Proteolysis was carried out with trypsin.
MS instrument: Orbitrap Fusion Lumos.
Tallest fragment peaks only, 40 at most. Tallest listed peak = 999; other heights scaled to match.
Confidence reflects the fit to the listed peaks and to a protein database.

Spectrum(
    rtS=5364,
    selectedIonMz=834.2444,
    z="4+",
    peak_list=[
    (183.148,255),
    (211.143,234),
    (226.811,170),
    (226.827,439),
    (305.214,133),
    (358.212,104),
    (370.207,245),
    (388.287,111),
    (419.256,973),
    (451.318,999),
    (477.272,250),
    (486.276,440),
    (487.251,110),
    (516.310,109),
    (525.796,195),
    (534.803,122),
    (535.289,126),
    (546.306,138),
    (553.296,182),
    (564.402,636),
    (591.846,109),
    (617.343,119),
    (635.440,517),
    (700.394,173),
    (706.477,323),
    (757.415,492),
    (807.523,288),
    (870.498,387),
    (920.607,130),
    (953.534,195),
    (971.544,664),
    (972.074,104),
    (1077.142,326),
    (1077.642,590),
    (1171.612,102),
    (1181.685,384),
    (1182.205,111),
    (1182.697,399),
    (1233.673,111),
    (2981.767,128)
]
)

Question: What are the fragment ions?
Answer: int(PL-CO) at 183.15, int(PL) at 211.14, cleaved tag at 305.21, int(PLF) at 358.21, b1 at 419.26, y1 at 451.32, int(PLFE) at 487.25, b2 at 516.31, int(PPSGIT) at 553.30, y2 at 564.40, y3 at 635.44, b4 at 700.39, y4 at 706.48, b5 at 757.42, y5 at 807.52, b6 at 870.50, y6 at 920.61, b7-H2O at 953.53, b7 at 971.54, y13++ at 972.07, y15++ at 1077.14, y15++ isotope at 1077.64, b9 at 1181.69, y17++ at 1182.21, b9 isotope at 1182.70

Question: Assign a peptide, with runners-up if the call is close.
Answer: {"(+304.21)-NPPSGITPLPLFEGDK(+304.21)AALTAALK(+304.21)": "very strong"}

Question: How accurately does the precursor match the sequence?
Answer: The theoretical value, m/z 834.2455, yields a relative error of -1.3 ppm.